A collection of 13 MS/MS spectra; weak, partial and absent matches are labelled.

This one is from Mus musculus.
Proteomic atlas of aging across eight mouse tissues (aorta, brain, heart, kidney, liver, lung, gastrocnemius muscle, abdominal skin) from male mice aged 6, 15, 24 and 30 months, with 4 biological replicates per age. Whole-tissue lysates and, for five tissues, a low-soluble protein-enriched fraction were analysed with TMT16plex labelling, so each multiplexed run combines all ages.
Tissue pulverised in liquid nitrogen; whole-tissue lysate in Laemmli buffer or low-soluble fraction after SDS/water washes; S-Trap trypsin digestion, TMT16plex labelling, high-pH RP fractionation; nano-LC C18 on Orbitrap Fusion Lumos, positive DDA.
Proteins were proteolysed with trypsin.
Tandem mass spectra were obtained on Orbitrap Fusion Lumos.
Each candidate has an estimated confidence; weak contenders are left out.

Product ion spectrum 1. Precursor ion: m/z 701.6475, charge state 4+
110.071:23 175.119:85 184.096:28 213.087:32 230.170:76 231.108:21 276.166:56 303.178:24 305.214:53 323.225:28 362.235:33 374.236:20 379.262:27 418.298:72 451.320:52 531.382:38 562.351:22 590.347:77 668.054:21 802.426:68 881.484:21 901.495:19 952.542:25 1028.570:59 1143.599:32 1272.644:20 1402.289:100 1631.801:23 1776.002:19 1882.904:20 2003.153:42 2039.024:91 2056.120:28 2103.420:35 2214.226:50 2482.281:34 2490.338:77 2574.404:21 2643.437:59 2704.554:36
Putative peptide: [+304.2071]-GK[+100.0160]PDVVVK[+304.2071]EDEEYK[+304.2071]R, very likely, 90%
Precursor mass error: +0.8 ppm; Organism: Mus musculus; Precursor neutral mass: 2802.561 Da
Marked peaks:
y1: 175.119
intact tag: 305.214
b1: 362.235
a2: 562.351
b2: 590.347
y11+++: 668.054
b4: 802.426
b5: 901.495
y5: 1028.570
y6: 1143.599
y7: 1272.644
precursor++: 1402.289
b10: 1776.002
y13: 2214.226

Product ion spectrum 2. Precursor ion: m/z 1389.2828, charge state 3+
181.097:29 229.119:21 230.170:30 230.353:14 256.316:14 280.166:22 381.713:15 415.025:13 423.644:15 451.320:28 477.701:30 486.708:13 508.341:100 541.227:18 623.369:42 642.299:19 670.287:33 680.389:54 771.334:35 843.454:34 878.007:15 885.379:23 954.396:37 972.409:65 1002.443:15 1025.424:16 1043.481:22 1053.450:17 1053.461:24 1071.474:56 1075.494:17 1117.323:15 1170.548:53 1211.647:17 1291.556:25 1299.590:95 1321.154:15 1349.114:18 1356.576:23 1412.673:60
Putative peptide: [+304.2071]-C[+45.9877]SETGGSVVELPTVSQEPSGPSDSETDC[+45.9877]M[+15.9949]YGN[+0.9840]GK[+304.2071] via the M+1 peak, very likely, 90%
Organism: Mus musculus; Precursor neutral mass: 4164.827 Da (M+1 peak)
Marked peaks:
int. VE: 229.119
y1: 451.320
y2: 508.341
int. PSGPSD: 541.227
y3: 623.369
b3: 670.287
y4: 680.389
b4: 771.334
y5: 843.454
b6: 885.379
b7-H2O: 954.396
b7: 972.409
a8: 1043.481
b8-H2O: 1053.461
b8: 1071.474
y7-CH4SO: 1075.494
b9: 1170.548
y9-CH4SO: 1291.556
b10: 1299.590
b11: 1412.673

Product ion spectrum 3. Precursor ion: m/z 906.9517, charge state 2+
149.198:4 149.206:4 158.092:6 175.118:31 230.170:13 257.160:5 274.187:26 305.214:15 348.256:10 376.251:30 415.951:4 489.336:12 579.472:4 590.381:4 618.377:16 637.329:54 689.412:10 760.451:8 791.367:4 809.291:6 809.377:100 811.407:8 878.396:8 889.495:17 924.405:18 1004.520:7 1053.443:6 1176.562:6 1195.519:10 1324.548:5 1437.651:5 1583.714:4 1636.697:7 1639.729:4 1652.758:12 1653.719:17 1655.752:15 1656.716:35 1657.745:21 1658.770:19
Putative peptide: [+304.2071]-AIEAAEN[+0.9840]GDFSEVR, near certain, 99%
Precursor mass error: +1.5 ppm; Organism: Mus musculus; Precursor neutral mass: 1811.889 Da
Marked peaks:
y1-NH3: 158.092
y1: 175.118
y2-NH3: 257.160
y2: 274.187
intact tag: 305.214
a1: 348.256
b1: 376.251
b2: 489.336
a3: 590.381
b3: 618.377
y5: 637.329
b4: 689.412
b5: 760.451
y7-H2O: 791.367
y7: 809.377
b6: 889.495
y8: 924.405
b7: 1004.520
y9: 1053.443
b9: 1176.562
y11: 1195.519
y13: 1437.651

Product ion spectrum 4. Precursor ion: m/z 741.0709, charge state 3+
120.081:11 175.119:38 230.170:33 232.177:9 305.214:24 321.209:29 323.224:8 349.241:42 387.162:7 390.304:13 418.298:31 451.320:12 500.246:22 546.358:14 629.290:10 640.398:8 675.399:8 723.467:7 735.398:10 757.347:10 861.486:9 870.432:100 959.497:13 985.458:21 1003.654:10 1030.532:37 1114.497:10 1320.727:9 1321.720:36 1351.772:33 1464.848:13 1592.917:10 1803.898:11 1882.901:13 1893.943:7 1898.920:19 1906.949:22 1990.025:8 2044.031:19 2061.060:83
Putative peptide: [+304.2071]-LQEK[+304.2071]EDLQELN[-17.0265]DR, likely, 70%; else none of these, long shot, 30%
Precursor neutral mass: 2220.191 Da
Marked peaks:
y1: 175.119
intact tag: 305.214
y3: 387.162
a1: 390.304
b1: 418.298
y4: 500.246
b2: 546.358
y5: 629.290
b3: 675.399
precursor-NH3+++: 735.398
y6: 757.347
b9++: 861.486
y7: 870.432
y8: 985.458
y9: 1114.497
b6: 1351.772
b7: 1464.848
b8: 1592.917
y12: 1803.898

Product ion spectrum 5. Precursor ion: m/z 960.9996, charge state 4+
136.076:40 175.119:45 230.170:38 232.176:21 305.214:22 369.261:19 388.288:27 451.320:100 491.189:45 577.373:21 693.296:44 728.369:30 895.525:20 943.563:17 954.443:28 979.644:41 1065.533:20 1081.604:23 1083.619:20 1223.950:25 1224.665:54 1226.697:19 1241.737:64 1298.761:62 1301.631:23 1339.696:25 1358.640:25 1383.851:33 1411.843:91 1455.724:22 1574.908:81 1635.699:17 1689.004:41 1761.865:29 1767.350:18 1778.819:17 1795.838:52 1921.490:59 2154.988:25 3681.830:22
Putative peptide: [+304.2071]-K[+304.2071]LEFDGLYITEQPEDDDVK[+304.2071]GQW[+31.9898]DR, toss-up, 40%; else none of these, toss-up, 60%
Precursor neutral mass: 3839.969 Da
Marked peaks:
Imm-Y: 136.076
y1: 175.119
intact tag: 305.214
b1++: 369.261
y3-NH3: 491.189
y5: 693.296
b3: 979.644
y7: 1224.665
b5: 1241.737
b6: 1298.761
y8: 1339.696
a7: 1383.851
b7: 1411.843
b8: 1574.908
y12-NH3: 1778.819
y12: 1795.838

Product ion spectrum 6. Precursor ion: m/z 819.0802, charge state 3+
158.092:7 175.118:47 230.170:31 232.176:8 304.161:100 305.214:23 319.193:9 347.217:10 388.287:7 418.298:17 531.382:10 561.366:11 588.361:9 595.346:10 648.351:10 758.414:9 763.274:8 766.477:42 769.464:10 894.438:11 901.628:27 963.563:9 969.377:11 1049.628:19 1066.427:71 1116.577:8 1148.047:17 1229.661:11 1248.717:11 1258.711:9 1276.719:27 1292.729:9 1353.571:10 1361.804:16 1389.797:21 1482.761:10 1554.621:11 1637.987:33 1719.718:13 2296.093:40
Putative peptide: [+304.2071]-K[+304.2071]FW[+31.9898]SSLPSTVC[+45.9877]NDER, toss-up, 40%; else none of these, toss-up, 60%
Precursor neutral mass: 2454.219 Da
Marked peaks:
y1-NH3: 158.092
y1: 175.118
y2: 304.161
intact tag: 305.214
b4++: 595.346
y8: 969.377
y9: 1066.427
a5: 1248.717
b5-H2O: 1258.711
b5: 1276.719
y12: 1353.571
a6: 1361.804
b6: 1389.797
y13-NH3: 1554.621

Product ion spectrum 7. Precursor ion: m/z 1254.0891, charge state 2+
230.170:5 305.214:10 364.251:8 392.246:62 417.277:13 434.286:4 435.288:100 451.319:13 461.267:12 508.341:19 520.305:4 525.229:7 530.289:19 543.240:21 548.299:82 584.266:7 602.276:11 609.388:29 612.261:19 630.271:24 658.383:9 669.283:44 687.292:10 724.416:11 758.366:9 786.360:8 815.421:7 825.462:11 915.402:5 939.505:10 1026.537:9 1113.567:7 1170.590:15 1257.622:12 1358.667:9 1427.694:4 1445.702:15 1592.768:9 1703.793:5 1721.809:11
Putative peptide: [+304.2071]-SC[+47.9847]SGVEFSTSGSSNTDTGK[+304.2071], toss-up, 40%; else none of these, toss-up, 60%
Precursor neutral mass: 2506.164 Da
Marked peaks:
intact tag: 305.214
a1: 364.251
b1: 392.246
y1: 451.319
y2: 508.341
b2-H2O: 525.229
b2: 543.240
a3: 602.276
y3: 609.388
b3-H2O: 612.261
b3: 630.271
b4-H2O: 669.283
b4: 687.292
y4: 724.416
a5: 758.366
b5: 786.360
y5: 825.462
b6: 915.402
y6: 939.505
y7: 1026.537
y8: 1113.567
y9: 1170.590
y10: 1257.622
y11: 1358.667
y12-H2O: 1427.694
y12: 1445.702
y13: 1592.768
y14-H2O: 1703.793
y14: 1721.809

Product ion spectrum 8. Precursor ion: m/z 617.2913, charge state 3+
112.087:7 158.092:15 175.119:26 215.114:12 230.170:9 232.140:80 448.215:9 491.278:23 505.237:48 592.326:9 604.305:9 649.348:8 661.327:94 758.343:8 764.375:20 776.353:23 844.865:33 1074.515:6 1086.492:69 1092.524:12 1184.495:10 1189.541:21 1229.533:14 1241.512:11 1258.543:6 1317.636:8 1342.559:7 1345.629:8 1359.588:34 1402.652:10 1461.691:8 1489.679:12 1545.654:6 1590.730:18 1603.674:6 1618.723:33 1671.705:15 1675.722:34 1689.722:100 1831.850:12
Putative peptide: [+304.2071]-GETGDD[-18.0106]GRDGVGSEGR, likely, 80%; else [+304.2071]-GETGDDGRD[-18.0106]GVGSEGR, long shot, 5%; else none of these, long shot, 15%
The peaks do not settle the modification site.
Organism: Mus musculus; Precursor neutral mass: 1848.852 Da
Marked peaks under the best match:
Imm-R-NH3: 112.087
y1-NH3: 158.092
y1: 175.119
y2-NH3: 215.114
y2: 232.140
y4: 448.215
b2: 491.278
y5: 505.237
b3: 592.326
y6: 604.305
b4: 649.348
y7: 661.327
y8-H2O: 758.343
b5: 764.375
y8: 776.353
b8: 1074.515
y11: 1086.492
y12-NH3: 1184.495
b9: 1189.541
b10-NH3: 1229.533
y13-NH3: 1241.512
y13: 1258.543
a11: 1317.636
y14-NH3: 1342.559
b11: 1345.629
y14: 1359.588
b12: 1402.652
a13: 1461.691
b13: 1489.679
a14: 1590.730
b14: 1618.723

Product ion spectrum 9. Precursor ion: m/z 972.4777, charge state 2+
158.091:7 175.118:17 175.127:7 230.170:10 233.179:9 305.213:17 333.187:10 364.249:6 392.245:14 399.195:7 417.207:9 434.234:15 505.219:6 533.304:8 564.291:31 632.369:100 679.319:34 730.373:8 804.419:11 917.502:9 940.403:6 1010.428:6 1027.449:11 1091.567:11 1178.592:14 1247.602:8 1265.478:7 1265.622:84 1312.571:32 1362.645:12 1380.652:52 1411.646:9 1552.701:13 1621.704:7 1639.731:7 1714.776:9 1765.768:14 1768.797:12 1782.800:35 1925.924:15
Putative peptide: [+304.2071]-SGDN[+0.9840]SSSSLGDVVTGTR, near certain, 99%
Precursor mass error: +0.2 ppm; Organism: Mus musculus; Precursor neutral mass: 1942.941 Da
Marked peaks:
y1-NH3: 158.091
y1: 175.118
intact tag: 305.213
y3: 333.187
a1: 364.249
b1: 392.245
y4-NH3: 417.207
y4: 434.234
y5: 533.304
b3: 564.291
y6: 632.369
b4: 679.319
y7-NH3: 730.373
y8: 804.419
y9: 917.502
b7: 940.403
b8-NH3: 1010.428
b8: 1027.449
y11: 1091.567
y12: 1178.592
y13-H2O: 1247.602
y13: 1265.622
b11: 1312.571
y14-H2O: 1362.645
y14: 1380.652
b12: 1411.646
y16: 1552.701

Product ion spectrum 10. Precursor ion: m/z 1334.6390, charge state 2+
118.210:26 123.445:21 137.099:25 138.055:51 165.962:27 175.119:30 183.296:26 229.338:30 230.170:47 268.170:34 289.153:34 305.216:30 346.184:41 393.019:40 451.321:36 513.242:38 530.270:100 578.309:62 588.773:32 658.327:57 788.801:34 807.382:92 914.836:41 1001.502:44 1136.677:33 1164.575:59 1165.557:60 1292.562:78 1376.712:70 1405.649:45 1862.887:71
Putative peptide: [+304.2071]-GTDNDSGPEDLVYTIEQPSNGR, very likely, 90%
Precursor mass error: +1.9 ppm; Organism: Mus musculus; Precursor neutral mass: 2667.263 Da
Marked peaks:
y1: 175.119
intact tag: 305.216
y3: 346.184
y5-NH3: 513.242
y5: 530.270
b3: 578.309
y6: 658.327
b5: 807.382
y9: 1001.502
y10: 1164.575
b10: 1292.562
y12: 1376.712
b11: 1405.649

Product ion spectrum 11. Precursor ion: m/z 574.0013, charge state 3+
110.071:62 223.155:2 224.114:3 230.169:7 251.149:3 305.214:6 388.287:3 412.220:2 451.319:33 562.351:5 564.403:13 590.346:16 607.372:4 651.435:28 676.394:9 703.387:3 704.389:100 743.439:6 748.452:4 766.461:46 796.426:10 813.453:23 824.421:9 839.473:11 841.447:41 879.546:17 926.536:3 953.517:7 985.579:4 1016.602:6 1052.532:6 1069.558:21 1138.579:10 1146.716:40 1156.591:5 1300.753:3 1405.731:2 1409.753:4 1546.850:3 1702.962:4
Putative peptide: [+304.2071]-DGLNHLDSLK[+304.2071], near certain, 99%
Precursor mass error: +0.5 ppm; Precursor neutral mass: 1718.982 Da
Marked peaks:
Imm-H: 110.071
int. HL-CO: 223.155
int. HL: 251.149
intact tag: 305.214
b5-H2O++: 412.220
y1: 451.319
a3: 562.351
y2: 564.403
b3: 590.346
y3: 651.435
a4: 676.394
b4: 704.389
y4-H2O: 748.452
y4: 766.461
a5: 813.453
b5-NH3: 824.421
b5: 841.447
y5: 879.546
y6: 1016.602
b7-NH3: 1052.532
b7: 1069.558
b8-H2O: 1138.579
b8: 1156.591
y9: 1300.753

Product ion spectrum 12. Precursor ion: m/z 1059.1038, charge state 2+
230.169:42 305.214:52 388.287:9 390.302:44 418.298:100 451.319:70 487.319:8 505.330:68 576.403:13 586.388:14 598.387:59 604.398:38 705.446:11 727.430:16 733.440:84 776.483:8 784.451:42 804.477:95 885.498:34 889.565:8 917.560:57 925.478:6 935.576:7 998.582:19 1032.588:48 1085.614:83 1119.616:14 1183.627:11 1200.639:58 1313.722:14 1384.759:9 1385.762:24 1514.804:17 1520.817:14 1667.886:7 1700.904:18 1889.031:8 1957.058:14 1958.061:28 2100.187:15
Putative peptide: [+304.2071]-LSVEALN[+0.9840]SLTGEFK[+304.2071], near certain, 99%
Precursor mass error: +0.8 ppm; Organism: Mus musculus; Precursor neutral mass: 2116.193 Da
Marked peaks:
intact tag: 305.214
a1: 390.302
b1: 418.298
y1: 451.319
b2-H2O: 487.319
b2: 505.330
a3: 576.403
b3-H2O: 586.388
y2: 598.387
b3: 604.398
a4: 705.446
y3: 727.430
b4: 733.440
a5: 776.483
y4: 784.451
b5: 804.477
y5: 885.498
a6: 889.565
b6: 917.560
y6: 998.582
b7: 1032.588
y7: 1085.614
b8: 1119.616
y8: 1200.639
y9: 1313.722
y10: 1384.759

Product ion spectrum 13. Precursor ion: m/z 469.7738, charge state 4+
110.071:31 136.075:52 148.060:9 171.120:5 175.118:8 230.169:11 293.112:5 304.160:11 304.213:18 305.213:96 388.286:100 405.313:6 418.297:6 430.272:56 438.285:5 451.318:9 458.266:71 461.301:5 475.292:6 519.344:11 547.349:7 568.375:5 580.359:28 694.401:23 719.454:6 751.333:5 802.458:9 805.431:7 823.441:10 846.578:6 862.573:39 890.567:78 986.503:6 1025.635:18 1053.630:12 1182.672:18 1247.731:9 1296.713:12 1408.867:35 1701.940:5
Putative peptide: [+304.2071]-H[+15.9949]K[+304.2071]YENK[+304.2071]E, very likely, 90%
Precursor mass error: -0.6 ppm; Organism: Mus musculus; Precursor neutral mass: 1875.066 Da
Marked peaks:
Imm-H: 110.071
Imm-Y: 136.075
y1: 148.060
int. YE: 293.112
intact tag: 305.213
a1: 430.272
b1: 458.266
int. NK[+304.2071]: 547.349
y2: 580.359
y3: 694.401
y4-H2O: 805.431
y4: 823.441
a2: 862.573
b2: 890.567
y5: 986.503
a3: 1025.635
b3: 1053.630
b4: 1182.672
b5: 1296.713